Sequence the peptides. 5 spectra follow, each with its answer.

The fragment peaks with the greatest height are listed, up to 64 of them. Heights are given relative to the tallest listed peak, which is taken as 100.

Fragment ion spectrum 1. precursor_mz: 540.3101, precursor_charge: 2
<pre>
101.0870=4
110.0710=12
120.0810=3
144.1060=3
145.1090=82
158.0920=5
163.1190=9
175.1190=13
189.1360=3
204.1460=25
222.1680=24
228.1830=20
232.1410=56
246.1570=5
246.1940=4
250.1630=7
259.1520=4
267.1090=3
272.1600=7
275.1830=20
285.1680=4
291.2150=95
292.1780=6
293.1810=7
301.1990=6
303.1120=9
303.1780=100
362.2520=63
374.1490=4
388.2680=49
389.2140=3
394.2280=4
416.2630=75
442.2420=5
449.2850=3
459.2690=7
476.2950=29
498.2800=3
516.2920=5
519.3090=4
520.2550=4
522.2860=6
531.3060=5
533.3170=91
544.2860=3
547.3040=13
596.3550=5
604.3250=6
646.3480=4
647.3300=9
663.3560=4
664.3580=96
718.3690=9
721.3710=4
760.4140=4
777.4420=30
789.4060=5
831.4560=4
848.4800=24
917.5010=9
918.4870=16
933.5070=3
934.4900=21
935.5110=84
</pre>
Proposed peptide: (+144.10)-SAIMGNAK(+144.10) (very high)
Ions assigned:
<pre>
101.0870=4 [none]
110.0710=12 [none]
120.0810=3 [none]
144.1060=3 [none]
145.1090=82 [whole tag]
158.0920=5 [none]
163.1190=9 [none]
175.1190=13 [none]
189.1360=3 [none]
204.1460=25 [a1]
222.1680=24 [none]
228.1830=20 [none]
232.1410=56 [b1]
246.1570=5 [none]
246.1940=4 [none]
250.1630=7 [none]
259.1520=4 [none]
267.1090=3 [none]
272.1600=7 [none]
275.1830=20 [a2]
285.1680=4 [b2-H2O]
291.2150=95 [y1]
292.1780=6 [none]
293.1810=7 [none]
301.1990=6 [none]
303.1120=9 [int MGN]
303.1780=100 [b2]
362.2520=63 [y2]
374.1490=4 [int MGNA]
388.2680=49 [a3]
389.2140=3 [none]
394.2280=4 [none]
416.2630=75 [b3]
442.2420=5 [none]
449.2850=3 [none]
459.2690=7 [y3-NH3]
476.2950=29 [y3]
498.2800=3 [none]
516.2920=5 [y4-NH3]
519.3090=4 [a4]
520.2550=4 [none]
522.2860=6 [none]
531.3060=5 [prec-H2O++]
533.3170=91 [y4]
544.2860=3 [none]
547.3040=13 [b4]
596.3550=5 [none]
604.3250=6 [b5]
646.3480=4 [none]
647.3300=9 [y5-NH3]
663.3560=4 [none]
664.3580=96 [y5]
718.3690=9 [b6]
721.3710=4 [none]
760.4140=4 [y6-NH3]
777.4420=30 [y6]
789.4060=5 [b7]
831.4560=4 [y7-NH3]
848.4800=24 [y7]
917.5010=9 [none]
918.4870=16 [none]
933.5070=3 [none]
934.4900=21 [none]
935.5110=84 [none]
</pre>

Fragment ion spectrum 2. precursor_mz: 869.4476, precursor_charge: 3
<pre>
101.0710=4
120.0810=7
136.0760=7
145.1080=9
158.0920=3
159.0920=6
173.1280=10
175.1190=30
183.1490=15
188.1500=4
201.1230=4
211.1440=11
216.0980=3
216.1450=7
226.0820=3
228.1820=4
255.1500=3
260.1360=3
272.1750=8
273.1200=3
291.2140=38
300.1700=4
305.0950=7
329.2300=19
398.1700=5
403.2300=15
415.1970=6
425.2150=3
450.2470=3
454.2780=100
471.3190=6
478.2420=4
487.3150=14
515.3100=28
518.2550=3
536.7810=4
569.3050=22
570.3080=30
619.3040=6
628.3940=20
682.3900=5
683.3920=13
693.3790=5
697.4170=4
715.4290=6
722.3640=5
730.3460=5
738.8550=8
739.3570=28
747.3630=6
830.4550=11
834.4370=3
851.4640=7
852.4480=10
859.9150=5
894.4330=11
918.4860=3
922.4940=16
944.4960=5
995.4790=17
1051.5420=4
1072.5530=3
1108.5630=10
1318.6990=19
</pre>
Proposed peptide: (+144.10)-ALWLSDNQSQPLLTFQTDIDR at M+1 (high); or (+144.10)-ALWLSDNQSQ(+0.98)PLLTFQTDIDR (very low)
Deamidation and a 13C precursor both add about 1 Da.
Ions assigned (top candidate):
<pre>
101.0710=4 [Q immonium]
120.0810=7 [F immonium]
136.0760=7 [none]
145.1080=9 [whole tag]
158.0920=3 [y1-NH3]
159.0920=6 [W immonium]
173.1280=10 [none]
175.1190=30 [y1]
183.1490=15 [none]
188.1500=4 [a1]
201.1230=4 [none]
211.1440=11 [none]
216.0980=3 [none]
216.1450=7 [b1]
226.0820=3 [none]
228.1820=4 [none]
255.1500=3 [none]
260.1360=3 [none]
272.1750=8 [none]
273.1200=3 [y2-NH3]
291.2140=38 [none]
300.1700=4 [none]
305.0950=7 [none]
329.2300=19 [b2]
398.1700=5 [none]
403.2300=15 [y3]
415.1970=6 [none]
425.2150=3 [none]
450.2470=3 [none]
454.2780=100 [none]
471.3190=6 [none]
478.2420=4 [none]
487.3150=14 [a3]
515.3100=28 [b3]
518.2550=3 [y4]
536.7810=4 [none]
569.3050=22 [none]
570.3080=30 [none]
619.3040=6 [y5]
628.3940=20 [b4]
682.3900=5 [none]
683.3920=13 [none]
693.3790=5 [none]
697.4170=4 [b5-H2O]
715.4290=6 [b5]
722.3640=5 [none]
730.3460=5 [none]
738.8550=8 [none]
739.3570=28 [none]
747.3630=6 [y6]
830.4550=11 [b6]
834.4370=3 [none]
851.4640=7 [none]
852.4480=10 [none]
859.9150=5 [none]
894.4330=11 [y7]
918.4860=3 [none]
922.4940=16 [none]
944.4960=5 [b7]
995.4790=17 [y8]
1051.5420=4 [none]
1072.5530=3 [b8]
1108.5630=10 [y9]
1318.6990=19 [y11]
</pre>

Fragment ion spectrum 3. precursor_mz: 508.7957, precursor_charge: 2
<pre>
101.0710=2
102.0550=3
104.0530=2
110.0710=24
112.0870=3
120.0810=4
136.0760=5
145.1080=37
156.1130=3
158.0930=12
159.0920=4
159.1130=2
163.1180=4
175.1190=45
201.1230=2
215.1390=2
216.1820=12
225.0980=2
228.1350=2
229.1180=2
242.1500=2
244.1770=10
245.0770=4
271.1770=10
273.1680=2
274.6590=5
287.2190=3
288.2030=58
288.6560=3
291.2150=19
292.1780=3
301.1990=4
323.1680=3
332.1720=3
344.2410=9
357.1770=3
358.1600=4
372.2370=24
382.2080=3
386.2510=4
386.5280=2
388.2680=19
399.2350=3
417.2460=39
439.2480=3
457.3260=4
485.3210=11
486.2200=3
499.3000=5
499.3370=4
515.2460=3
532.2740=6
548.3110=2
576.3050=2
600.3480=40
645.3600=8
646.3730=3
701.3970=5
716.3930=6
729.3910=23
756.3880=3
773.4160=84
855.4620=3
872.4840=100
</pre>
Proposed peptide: (+144.10)-VGALN(+0.98)ELR (very high)
Ions assigned:
<pre>
101.0710=2 [none]
102.0550=3 [E immonium]
104.0530=2 [none]
110.0710=24 [none]
112.0870=3 [R-NH3 immonium]
120.0810=4 [none]
136.0760=5 [none]
145.1080=37 [whole tag]
156.1130=3 [none]
158.0930=12 [y1-NH3]
159.0920=4 [none]
159.1130=2 [none]
163.1180=4 [none]
175.1190=45 [y1]
201.1230=2 [int LN(+0.98)-CO]
215.1390=2 [none]
216.1820=12 [a1]
225.0980=2 [none]
228.1350=2 [none]
229.1180=2 [int LN(+0.98)]
242.1500=2 [int GAL]
244.1770=10 [b1]
245.0770=4 [int N(+0.98)E]
271.1770=10 [y2-NH3]
273.1680=2 [none]
274.6590=5 [none]
287.2190=3 [none]
288.2030=58 [y2]
288.6560=3 [none]
291.2150=19 [none]
292.1780=3 [none]
301.1990=4 [b2]
323.1680=3 [none]
332.1720=3 [none]
344.2410=9 [a3]
357.1770=3 [int GALN(+0.98)]
358.1600=4 [int LN(+0.98)E]
372.2370=24 [b3]
382.2080=3 [none]
386.2510=4 [none]
386.5280=2 [none]
388.2680=19 [none]
399.2350=3 [y3-H2O]
417.2460=39 [y3]
439.2480=3 [none]
457.3260=4 [a4]
485.3210=11 [b4]
486.2200=3 [none]
499.3000=5 [none]
499.3370=4 [none]
515.2460=3 [y4-NH3]
532.2740=6 [y4]
548.3110=2 [none]
576.3050=2 [none]
600.3480=40 [b5]
645.3600=8 [y5]
646.3730=3 [none]
701.3970=5 [a6]
716.3930=6 [y6]
729.3910=23 [b6]
756.3880=3 [y7-NH3]
773.4160=84 [y7]
855.4620=3 [none]
872.4840=100 [none]
</pre>

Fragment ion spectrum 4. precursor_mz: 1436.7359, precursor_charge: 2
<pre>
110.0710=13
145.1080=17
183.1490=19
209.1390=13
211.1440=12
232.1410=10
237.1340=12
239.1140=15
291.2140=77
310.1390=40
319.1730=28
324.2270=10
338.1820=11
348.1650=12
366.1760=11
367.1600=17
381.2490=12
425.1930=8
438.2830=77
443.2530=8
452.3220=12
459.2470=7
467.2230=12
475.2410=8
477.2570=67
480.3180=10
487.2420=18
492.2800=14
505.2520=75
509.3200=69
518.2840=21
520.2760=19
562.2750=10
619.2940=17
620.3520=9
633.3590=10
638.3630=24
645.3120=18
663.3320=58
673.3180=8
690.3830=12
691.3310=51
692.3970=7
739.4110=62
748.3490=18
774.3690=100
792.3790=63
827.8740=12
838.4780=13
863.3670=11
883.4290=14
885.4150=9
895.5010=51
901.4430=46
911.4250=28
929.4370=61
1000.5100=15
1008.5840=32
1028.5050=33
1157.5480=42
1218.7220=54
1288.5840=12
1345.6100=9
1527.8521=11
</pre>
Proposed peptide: (+144.10)-SSWWTHVEMGPPDPILGVTEAFK(+144.10) (very high)
Ions assigned:
<pre>
110.0710=13 [H immonium]
145.1080=17 [whole tag]
183.1490=19 [int PI-CO]
209.1390=13 [int HV-CO]
211.1440=12 [int PI]
232.1410=10 [b1]
237.1340=12 [int HV]
239.1140=15 [int TH]
291.2140=77 [y1]
310.1390=40 [int PPD]
319.1730=28 [b2]
324.2270=10 [int PIL]
338.1820=11 [int THV]
348.1650=12 [int HVE-H2O]
366.1760=11 [int HVE]
367.1600=17 [int GPPD]
381.2490=12 [int PILG]
425.1930=8 [int WTH]
438.2830=77 [y2]
443.2530=8 [none]
452.3220=12 [none]
459.2470=7 [none]
467.2230=12 [int THVE]
475.2410=8 [none]
477.2570=67 [a3]
480.3180=10 [int PILGV]
487.2420=18 [b3-H2O]
492.2800=14 [none]
505.2520=75 [b3]
509.3200=69 [y3]
518.2840=21 [none]
520.2760=19 [int PPDPI]
562.2750=10 [none]
619.2940=17 [none]
620.3520=9 [y4-H2O]
633.3590=10 [int PPDPIL]
638.3630=24 [y4]
645.3120=18 [none]
663.3320=58 [a4]
673.3180=8 [b4-H2O]
690.3830=12 [none]
691.3310=51 [b4]
692.3970=7 [none]
739.4110=62 [y5]
748.3490=18 [none]
774.3690=100 [b5-H2O]
792.3790=63 [b5]
827.8740=12 [b13++]
838.4780=13 [y6]
863.3670=11 [none]
883.4290=14 [none]
885.4150=9 [none]
895.5010=51 [y7]
901.4430=46 [a6]
911.4250=28 [b6-H2O]
929.4370=61 [b6]
1000.5100=15 [a7]
1008.5840=32 [y8]
1028.5050=33 [b7]
1157.5480=42 [b8]
1218.7220=54 [y10]
1288.5840=12 [b9]
1345.6100=9 [b10]
1527.8521=11 [y13]
</pre>

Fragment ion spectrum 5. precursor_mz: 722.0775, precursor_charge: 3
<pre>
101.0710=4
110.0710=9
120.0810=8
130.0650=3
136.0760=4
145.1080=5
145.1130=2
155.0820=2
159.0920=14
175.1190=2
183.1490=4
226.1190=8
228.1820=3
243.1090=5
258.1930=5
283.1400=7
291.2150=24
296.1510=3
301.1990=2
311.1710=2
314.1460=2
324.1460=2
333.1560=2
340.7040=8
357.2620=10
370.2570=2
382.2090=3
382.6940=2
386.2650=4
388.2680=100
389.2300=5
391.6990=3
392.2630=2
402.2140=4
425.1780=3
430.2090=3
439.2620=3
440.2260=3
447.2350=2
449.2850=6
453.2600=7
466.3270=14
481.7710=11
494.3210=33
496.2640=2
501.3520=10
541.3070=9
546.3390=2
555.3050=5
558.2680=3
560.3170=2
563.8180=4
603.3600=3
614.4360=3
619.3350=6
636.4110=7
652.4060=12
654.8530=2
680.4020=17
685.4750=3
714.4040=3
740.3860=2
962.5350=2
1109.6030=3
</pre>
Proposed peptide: (+144.10)-LVHWPQGFQAGNALLPK(+144.10) (very high)
Ions assigned:
<pre>
101.0710=4 [Q immonium]
110.0710=9 [H immonium]
120.0810=8 [F immonium]
130.0650=3 [none]
136.0760=4 [none]
145.1080=5 [whole tag]
145.1130=2 [none]
155.0820=2 [none]
159.0920=14 [W immonium]
175.1190=2 [none]
183.1490=4 [none]
226.1190=8 [int PQ]
228.1820=3 [none]
243.1090=5 [int AGN]
258.1930=5 [b1]
283.1400=7 [int PQG]
291.2150=24 [y1]
296.1510=3 [int HW-CO]
301.1990=2 [none]
311.1710=2 [none]
314.1460=2 [int AGNA]
324.1460=2 [int HW]
333.1560=2 [int QGF]
340.7040=8 [b4++]
357.2620=10 [b2]
370.2570=2 [y2-H2O]
382.2090=3 [none]
382.6940=2 [none]
386.2650=4 [none]
388.2680=100 [y2]
389.2300=5 [b5++]
391.6990=3 [none]
392.2630=2 [none]
402.2140=4 [none]
425.1780=3 [none]
430.2090=3 [int PQGF]
439.2620=3 [none]
440.2260=3 [none]
447.2350=2 [none]
449.2850=6 [none]
453.2600=7 [b6++]
466.3270=14 [a3]
481.7710=11 [b7++]
494.3210=33 [b3]
496.2640=2 [none]
501.3520=10 [y3]
541.3070=9 [none]
546.3390=2 [none]
555.3050=5 [b8++]
558.2680=3 [int PQGFQ]
560.3170=2 [none]
563.8180=4 [none]
603.3600=3 [none]
614.4360=3 [y4]
619.3350=6 [b9++]
636.4110=7 [none]
652.4060=12 [a4]
654.8530=2 [b10++]
680.4020=17 [b4]
685.4750=3 [y5]
714.4040=3 [none]
740.3860=2 [b12++]
962.5350=2 [b7]
1109.6030=3 [b8]
</pre>

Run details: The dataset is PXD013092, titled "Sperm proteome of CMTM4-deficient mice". Material from Mus musculus was analysed. Sample details: material: sperm; itraq mix: Cmtm4 knockout and wild type. The peptides come from proteins digested with trypsin. Instrument used: Q Exactive.